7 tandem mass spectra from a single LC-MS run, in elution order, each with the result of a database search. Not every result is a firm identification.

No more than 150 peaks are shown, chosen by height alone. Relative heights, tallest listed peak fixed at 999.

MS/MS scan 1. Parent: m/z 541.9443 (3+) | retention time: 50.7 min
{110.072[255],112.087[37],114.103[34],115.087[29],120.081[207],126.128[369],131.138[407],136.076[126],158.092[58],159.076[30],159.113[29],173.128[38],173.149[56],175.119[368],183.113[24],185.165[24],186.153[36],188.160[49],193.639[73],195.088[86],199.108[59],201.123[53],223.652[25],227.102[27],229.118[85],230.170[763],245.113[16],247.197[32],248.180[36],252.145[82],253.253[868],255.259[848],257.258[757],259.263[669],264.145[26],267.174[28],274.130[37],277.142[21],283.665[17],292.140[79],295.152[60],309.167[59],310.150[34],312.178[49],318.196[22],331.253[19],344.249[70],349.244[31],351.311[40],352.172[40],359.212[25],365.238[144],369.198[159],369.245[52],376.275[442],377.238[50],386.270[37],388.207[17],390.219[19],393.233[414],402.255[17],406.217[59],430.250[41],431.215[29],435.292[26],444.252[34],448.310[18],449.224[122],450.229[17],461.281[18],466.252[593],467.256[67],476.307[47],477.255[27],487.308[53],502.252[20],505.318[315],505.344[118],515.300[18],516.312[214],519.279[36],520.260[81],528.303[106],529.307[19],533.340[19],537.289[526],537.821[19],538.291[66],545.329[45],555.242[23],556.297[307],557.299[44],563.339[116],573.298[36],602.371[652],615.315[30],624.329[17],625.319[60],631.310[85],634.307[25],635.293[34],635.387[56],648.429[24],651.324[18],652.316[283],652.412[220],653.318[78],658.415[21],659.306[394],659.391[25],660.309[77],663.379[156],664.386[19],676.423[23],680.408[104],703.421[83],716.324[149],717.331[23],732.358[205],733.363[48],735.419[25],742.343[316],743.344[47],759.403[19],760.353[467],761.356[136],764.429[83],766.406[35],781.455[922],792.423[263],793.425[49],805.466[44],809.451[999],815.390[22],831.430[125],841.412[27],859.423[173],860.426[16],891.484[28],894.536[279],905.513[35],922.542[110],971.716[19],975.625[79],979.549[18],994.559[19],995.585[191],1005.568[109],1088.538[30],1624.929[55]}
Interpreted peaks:
  175.119 y1 +R
  312.178 y2 +H
  369.198 y3 +G
  466.252 y4 +P
  537.289 y5 +A
  652.316 y6 +D
  393.233 b1 +[+229.1629]-Y
  556.297 b2 +Y
  659.306 b3 +C
  760.353 b4 +T
  859.423 b5 +V
  158.092 y1-NH3
  295.152 y2-NH3
  352.172 y3-NH3
  449.224 y4-NH3
  520.260 y5-NH3
  634.307 y6-H2O
  635.293 y6-NH3
  742.343 b4-H2O
  841.412 b5-H2O
  365.238 a1
  528.303 a2
  631.310 a3
  732.358 a4
  831.430 a5
  292.140 PGH internal
  110.072 immonium H
  112.087 immonium R-NH3
  136.076 immonium Y
  230.170 whole tag
  126.128 tag reporter
  131.138 tag reporter
  450.229 y4-NH3 isotope
  467.256 y4 isotope
  529.307 a2 isotope
  538.291 y5 isotope
  557.299 b2 isotope
  653.318 y6 isotope
  660.309 b3 isotope
  733.363 a4 isotope
  743.344 b4-H2O isotope
  761.356 b4 isotope
  860.426 b5 isotope
Sequences that fit:
  [+229.1629]-YYCTVIDAPGHR (high)

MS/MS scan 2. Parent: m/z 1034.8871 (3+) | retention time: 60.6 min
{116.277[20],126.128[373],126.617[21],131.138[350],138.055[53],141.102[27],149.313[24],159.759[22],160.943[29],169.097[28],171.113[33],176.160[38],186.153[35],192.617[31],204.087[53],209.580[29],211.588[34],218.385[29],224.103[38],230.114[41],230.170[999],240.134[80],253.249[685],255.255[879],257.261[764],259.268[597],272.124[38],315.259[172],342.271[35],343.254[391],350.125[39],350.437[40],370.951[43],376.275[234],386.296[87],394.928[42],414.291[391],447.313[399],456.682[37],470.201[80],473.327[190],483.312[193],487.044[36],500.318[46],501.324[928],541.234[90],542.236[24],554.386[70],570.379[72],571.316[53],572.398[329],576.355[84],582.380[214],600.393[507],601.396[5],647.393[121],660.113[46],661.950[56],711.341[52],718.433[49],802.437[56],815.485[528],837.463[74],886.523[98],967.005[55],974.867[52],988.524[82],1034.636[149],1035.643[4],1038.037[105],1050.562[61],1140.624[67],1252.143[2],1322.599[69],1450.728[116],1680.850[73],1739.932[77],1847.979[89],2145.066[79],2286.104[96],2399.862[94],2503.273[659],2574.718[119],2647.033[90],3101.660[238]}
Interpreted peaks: no assignments
Sequences that fit: unidentified

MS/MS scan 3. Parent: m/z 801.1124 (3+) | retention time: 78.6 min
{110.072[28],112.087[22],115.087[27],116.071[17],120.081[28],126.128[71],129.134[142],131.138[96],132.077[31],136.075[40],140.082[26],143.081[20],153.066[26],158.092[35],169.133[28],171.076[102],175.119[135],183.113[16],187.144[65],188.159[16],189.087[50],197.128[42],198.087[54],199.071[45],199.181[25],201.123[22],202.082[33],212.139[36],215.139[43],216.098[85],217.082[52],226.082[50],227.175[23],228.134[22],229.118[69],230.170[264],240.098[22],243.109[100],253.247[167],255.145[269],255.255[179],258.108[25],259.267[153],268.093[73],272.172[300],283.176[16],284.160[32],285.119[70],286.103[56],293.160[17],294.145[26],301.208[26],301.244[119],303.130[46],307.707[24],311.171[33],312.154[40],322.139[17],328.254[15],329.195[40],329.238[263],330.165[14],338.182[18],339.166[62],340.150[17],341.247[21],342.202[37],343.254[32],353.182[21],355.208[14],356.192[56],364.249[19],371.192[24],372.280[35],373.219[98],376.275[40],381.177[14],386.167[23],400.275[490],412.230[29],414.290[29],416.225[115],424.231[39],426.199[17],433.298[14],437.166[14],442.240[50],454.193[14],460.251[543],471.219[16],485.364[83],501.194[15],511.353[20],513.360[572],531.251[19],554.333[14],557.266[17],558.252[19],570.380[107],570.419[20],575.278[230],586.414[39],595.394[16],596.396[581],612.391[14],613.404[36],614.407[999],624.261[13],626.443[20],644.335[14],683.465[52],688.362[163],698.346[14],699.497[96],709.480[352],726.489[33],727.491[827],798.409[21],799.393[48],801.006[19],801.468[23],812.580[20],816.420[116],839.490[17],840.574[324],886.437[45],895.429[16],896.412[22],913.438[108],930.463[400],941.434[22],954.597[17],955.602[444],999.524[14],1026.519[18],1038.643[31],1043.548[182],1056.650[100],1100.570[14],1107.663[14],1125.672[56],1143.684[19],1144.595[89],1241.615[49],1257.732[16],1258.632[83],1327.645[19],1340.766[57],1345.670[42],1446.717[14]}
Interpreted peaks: no assignments
Sequences that fit: unknown

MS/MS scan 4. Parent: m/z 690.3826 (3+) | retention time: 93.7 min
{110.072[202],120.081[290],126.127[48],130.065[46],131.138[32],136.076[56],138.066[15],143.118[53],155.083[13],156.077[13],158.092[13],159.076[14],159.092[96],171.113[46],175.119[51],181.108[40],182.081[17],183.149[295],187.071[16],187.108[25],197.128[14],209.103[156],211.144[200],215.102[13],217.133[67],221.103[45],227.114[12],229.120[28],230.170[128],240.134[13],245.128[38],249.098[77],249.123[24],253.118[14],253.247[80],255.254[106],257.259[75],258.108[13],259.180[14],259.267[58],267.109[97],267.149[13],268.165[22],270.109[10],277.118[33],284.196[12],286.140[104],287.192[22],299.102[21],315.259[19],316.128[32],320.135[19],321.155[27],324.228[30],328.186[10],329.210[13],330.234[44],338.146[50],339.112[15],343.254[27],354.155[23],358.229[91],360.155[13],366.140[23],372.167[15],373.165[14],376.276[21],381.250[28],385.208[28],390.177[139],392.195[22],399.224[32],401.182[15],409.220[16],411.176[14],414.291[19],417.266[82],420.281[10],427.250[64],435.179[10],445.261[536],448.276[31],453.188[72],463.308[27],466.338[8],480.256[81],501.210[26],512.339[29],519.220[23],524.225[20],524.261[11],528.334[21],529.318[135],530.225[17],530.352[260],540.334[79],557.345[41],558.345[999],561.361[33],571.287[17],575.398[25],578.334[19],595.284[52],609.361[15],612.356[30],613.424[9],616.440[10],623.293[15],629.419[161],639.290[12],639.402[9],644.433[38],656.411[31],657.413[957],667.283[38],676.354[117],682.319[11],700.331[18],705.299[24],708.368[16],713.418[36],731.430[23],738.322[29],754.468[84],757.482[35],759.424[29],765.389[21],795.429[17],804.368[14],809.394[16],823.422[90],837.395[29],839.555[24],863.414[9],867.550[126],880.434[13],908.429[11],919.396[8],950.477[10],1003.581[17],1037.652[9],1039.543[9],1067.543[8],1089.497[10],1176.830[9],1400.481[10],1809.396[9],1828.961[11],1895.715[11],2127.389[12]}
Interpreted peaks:
  182.081 y1 +Y
  253.118 y2 +A
  390.177 y3 +H
  519.220 y4 +E
  705.299 y5 +W
  804.368 y6 +V
  919.396 y7 +D
  1089.497 y9 +GI
  287.192 b1 +(tmt)-G
  358.229 b2 +A
  445.261 b3 +S
  558.345 b4 +L
  657.413 b5 +V
  754.468 b6 +P
  867.550 b7 +L
  1037.652 b9 +LG
  372.167 y3-H2O
  501.210 y4-H2O
  427.250 b3-H2O
  540.334 b4-H2O
  639.402 b5-H2O
  330.234 a2
  417.266 a3
  530.352 a4
  629.419 a5
  839.555 a7
  143.118 LG-CO internal
  159.076 AS internal
  171.113 LG internal
  181.108 HA-CO internal
  183.149 PL-CO internal
  187.108 DV-CO internal
  197.128 VP internal
  209.103 HA internal
  211.144 PL internal
  215.102 DV internal
  229.120 ID internal
  249.098 EH-H2O internal
  267.109 EH internal
  284.196 LLG internal
  286.140 GID internal
  316.128 WE internal
  320.135 EHA-H2O internal
  324.228 PLL internal
  328.186 IDV internal
  338.146 EHA internal
  381.250 PLLG internal
  385.208 GIDV internal
  399.224 LGID internal
  401.182 DVW internal
  435.179 WEH-H2O internal
  453.188 WEH internal
  524.225 WEHA internal
  530.225 DVWE internal
  609.361 PLLGID internal
  110.072 immonium H
  136.076 immonium Y
  159.092 immonium W
  230.170 whole tag
  126.127 tag reporter
  131.138 tag reporter
Sequences that fit:
  (tmt)-GASLVPLLGIDVWEHAY (very high)

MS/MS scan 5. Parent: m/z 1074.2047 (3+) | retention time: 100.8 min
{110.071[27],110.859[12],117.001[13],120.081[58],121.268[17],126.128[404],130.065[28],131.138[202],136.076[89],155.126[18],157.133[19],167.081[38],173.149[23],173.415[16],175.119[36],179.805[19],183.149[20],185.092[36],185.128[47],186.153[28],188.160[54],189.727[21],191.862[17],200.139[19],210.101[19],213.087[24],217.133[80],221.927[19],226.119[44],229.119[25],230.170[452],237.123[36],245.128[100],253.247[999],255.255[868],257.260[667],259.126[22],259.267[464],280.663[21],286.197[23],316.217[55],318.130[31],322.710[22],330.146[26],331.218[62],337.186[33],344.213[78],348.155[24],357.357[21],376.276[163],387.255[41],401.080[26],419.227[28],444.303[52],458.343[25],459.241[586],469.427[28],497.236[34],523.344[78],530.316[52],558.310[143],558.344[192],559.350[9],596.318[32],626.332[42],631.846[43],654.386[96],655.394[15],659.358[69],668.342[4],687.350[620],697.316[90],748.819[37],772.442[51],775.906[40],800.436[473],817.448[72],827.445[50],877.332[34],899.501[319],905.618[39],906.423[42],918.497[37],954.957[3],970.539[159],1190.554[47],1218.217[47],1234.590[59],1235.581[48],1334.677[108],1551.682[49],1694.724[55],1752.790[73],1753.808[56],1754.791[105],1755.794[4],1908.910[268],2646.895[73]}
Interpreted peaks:
  376.276 y1 +K(tmt)
  523.344 y2 +F
  654.386 y3 +M
  817.448 y4 +Y
  918.497 y5 +T
  1908.910 y13
  954.957 y13++
  344.213 b1 +(tmt)-N
  459.241 b2 +D
  558.310 b3 +V
  687.350 b4 +E
  800.436 b5 +L
  899.501 b6 +V
  970.539 b7 +A
  316.217 a1
  530.316 a3
  659.358 a4
  772.442 a5
  697.316 PFITTD(na) internal
  120.081 immonium F
  136.076 immonium Y
  230.170 whole tag
  126.128 tag reporter
  131.138 tag reporter
  655.394 y3 isotope
Sequences that fit:
  (tmt)-NDVELVAINDPFITTDYMTYMFK(tmt) and a sodium ion in place of a proton (+21.982 Da), position not fixed by the fragments (high)

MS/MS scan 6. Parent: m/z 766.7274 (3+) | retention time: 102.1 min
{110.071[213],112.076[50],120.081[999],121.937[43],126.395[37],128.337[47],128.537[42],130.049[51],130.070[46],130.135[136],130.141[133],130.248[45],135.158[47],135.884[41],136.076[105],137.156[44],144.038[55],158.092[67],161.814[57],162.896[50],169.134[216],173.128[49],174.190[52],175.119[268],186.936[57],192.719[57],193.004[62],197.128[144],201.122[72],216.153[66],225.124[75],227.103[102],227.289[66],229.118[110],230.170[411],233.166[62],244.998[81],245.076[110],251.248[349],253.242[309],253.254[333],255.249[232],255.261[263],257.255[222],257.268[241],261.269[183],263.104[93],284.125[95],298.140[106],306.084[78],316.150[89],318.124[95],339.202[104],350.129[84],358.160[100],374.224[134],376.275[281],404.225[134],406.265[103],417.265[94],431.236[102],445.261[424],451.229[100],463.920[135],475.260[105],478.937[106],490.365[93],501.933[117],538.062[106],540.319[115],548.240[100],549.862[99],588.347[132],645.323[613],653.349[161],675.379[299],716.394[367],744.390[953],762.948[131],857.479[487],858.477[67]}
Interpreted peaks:
  175.119 y1 +R
  404.225 y3 +TQ
  475.260 y4 +A
  588.347 y5 +I
  675.379 y6 +S
  374.224 b2 +[+229.1629]-GS
  445.261 b3 +A
  645.323 b5 +PC
  744.390 b6 +V
  857.479 b7 +L
  158.092 y1-NH3
  417.265 a3
  716.394 a6
  298.140 LDS-H2O internal
  316.150 LDS internal
  358.160 DEL internal
  120.081 immonium F
  230.170 whole tag
  130.135 tag reporter
  130.141 tag reporter
  858.477 b7 isotope
Sequences that fit:
  [+229.1629]-GSAPCVLFFDELDSIATQR (high)

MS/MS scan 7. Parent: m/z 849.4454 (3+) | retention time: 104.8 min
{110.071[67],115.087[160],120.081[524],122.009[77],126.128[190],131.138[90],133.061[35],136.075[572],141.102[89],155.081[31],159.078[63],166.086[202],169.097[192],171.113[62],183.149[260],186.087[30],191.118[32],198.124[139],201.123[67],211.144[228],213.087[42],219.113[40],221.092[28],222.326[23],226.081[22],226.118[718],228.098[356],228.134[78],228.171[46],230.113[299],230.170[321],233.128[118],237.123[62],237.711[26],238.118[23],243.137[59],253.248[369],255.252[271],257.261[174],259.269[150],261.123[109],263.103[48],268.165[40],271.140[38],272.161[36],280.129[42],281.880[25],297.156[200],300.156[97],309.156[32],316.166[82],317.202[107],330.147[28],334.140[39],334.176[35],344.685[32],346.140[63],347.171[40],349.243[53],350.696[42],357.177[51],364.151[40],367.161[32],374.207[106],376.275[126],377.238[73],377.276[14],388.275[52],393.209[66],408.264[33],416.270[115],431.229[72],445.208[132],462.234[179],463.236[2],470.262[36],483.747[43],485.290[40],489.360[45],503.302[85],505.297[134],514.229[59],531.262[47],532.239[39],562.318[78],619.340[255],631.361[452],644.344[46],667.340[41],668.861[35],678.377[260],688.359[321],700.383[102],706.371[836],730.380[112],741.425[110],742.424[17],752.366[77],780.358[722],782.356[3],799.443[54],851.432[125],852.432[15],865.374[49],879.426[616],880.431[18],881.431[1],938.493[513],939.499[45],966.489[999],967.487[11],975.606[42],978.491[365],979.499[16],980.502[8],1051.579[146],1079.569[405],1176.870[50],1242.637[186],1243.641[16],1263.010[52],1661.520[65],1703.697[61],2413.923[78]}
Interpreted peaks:
  166.086 y1 +F
  237.123 y2 +A
  462.234 y4 +PQ
  377.238 b1 +(tmt)-F
  505.297 b2 +Q
  562.318 b3 +G
  619.340 b4 +G
  706.371 b5 +S
  966.489 b7 +PY
  1079.569 b8 +I
  1242.637 b9 +Y
  219.113 y2-H2O
  347.171 y3-H2O
  445.208 y4-NH3
  688.359 b5-H2O
  349.243 a1
  678.377 a5
  938.493 a7
  1051.579 a8
  228.134 GLG internal
  297.156 PQA internal
  300.156 LGE internal
  334.176 LYG internal
  357.177 GLGE internal
  374.207 PYI internal
  431.229 PLYG internal
  120.081 immonium F
  136.075 immonium Y
  230.170 whole tag
  126.128 tag reporter
  131.138 tag reporter
  463.236 y4 isotope
  939.499 a7 isotope
  967.487 b7 isotope
  1243.641 b9 isotope
Sequences that fit:
  (tmt)-FQGGSPYIYPLYGLGELPQAF (very high)

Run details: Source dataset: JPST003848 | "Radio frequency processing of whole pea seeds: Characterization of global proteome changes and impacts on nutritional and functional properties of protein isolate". This sample is of Lathyrus oleraceus subsp. oleraceus origin. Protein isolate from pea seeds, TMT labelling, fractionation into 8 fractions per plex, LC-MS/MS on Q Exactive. Conditions of this sample: material: seed protein isolate. Proteolysis: trypsin. Instrument for these spectra: Q Exactive.